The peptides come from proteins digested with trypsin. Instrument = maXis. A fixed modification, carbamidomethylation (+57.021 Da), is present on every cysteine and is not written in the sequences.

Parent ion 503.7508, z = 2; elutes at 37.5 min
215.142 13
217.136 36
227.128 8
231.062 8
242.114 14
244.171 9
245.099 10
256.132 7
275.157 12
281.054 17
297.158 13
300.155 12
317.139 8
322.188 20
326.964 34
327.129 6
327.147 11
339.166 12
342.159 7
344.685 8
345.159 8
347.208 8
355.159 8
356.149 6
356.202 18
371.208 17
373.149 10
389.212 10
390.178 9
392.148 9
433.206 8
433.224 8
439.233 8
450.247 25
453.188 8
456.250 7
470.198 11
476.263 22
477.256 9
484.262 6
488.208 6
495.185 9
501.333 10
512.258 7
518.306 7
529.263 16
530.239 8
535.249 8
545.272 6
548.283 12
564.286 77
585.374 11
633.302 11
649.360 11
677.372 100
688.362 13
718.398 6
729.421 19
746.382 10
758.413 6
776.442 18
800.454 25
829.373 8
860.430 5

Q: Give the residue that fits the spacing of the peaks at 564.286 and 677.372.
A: That is a gap of 113.086, so it matches leucine or isoleucine (L/I) (residue mass 113.084).

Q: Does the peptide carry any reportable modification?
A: No reportable modification.

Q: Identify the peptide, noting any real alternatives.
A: {"DDVLNQFR": "99%"}

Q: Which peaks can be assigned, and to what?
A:
231.062: b2
322.188: y2
390.178: int. NQF
433.224: y3-NH3
450.247: y3
564.286: y4
677.372: y5
776.442: y6

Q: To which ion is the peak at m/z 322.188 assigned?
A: Peak at m/z 322.188, assigned y2: the last 2 residues (FR), charge 1+.

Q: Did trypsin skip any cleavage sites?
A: Missed cleavages: none.

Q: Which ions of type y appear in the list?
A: y2, y3, y4, y5 and y6.

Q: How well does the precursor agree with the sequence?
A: With a calculated m/z of 503.7513, the error comes to -0.9 ppm.